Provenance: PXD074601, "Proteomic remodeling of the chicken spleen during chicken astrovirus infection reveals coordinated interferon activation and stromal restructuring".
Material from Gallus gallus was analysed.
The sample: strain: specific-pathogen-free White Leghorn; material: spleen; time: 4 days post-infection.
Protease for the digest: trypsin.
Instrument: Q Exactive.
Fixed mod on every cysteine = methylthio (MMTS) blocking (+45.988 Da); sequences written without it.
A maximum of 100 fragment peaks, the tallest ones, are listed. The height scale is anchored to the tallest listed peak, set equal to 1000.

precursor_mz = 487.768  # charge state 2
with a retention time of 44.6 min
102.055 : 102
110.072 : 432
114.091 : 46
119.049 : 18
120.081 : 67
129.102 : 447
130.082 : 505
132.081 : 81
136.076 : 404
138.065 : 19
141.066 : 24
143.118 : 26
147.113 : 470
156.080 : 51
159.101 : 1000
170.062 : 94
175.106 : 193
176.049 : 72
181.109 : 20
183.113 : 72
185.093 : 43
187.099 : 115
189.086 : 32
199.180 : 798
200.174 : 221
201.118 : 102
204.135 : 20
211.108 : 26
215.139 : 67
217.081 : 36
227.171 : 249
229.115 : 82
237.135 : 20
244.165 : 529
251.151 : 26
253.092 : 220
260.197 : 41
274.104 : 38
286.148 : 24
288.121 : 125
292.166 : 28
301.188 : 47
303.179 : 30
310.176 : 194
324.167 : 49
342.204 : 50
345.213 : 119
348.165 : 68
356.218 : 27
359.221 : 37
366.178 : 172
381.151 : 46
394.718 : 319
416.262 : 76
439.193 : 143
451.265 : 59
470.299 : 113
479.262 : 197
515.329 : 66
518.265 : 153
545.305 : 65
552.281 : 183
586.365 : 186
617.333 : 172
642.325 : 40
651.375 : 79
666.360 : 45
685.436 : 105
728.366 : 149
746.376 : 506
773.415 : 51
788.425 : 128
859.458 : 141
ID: SVHDLIYK
Match probability: 99%
Elemental formula: C45H71N11O13
Monoisotopic mass: 973.5233 Da
Share of listed intensity explained: 30%
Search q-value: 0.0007
Protein match: Large ribosomal subunit protein uL30 (RPL7, Q5ZJ56)
Location: 147-154
Precursor neutral mass: 973.521 Da
Interpreted peaks: [(147.113, "y(1)"), (129.102, "y(1)-H2O"), (110.072, "immonium H"), (136.076, "immonium Y"), (394.718, "y(6)^2+"), (479.262, "prec-NH3^2+"), (310.176, "y(2)"), (552.281, "b(5)"), (366.178, "int. HDL"), (439.193, "b(4)"), (788.425, "y(6)"), (651.375, "y(5)"), (342.204, "int. DLI"), (324.167, "b(3)"), (292.166, "y(2)-H2O")]